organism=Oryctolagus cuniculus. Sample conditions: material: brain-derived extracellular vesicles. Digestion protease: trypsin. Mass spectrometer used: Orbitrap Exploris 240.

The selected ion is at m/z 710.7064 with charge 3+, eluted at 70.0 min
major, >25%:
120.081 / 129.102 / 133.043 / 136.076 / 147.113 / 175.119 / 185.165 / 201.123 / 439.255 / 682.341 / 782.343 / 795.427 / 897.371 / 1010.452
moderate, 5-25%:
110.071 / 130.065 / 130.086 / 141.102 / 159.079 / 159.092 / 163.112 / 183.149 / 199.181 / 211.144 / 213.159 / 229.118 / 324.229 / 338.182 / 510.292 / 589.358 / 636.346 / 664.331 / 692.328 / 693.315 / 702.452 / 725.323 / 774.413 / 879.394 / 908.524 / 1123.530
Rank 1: LVPLLDAGDIIIDGGNSEYR (90%)
Mods: none
Theoretical neutral mass: 2129.1004 Da
Precursor mass error: -1.4 ppm
Matched intensity: 43%
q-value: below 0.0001
Protein match: 6-phosphogluconate dehydrogenase, decarboxylating (PGD, G1T7Z0)
Organism: Oryctolagus cuniculus
Measured neutral mass: 2129.097 Da
Stretches of unproven order: L1-V2, P3-I10, G15-E18
Peak identities:
ion	m/z
y1	175.119
y2	338.182
y6	725.323
y7	782.343
y8	897.371
y9	1010.452
y10	1123.530
b2	213.159
a2	185.165
int(PLL)	324.229
int(PLLD)	439.255
int(PLLDA)	510.292
immonium Y	136.076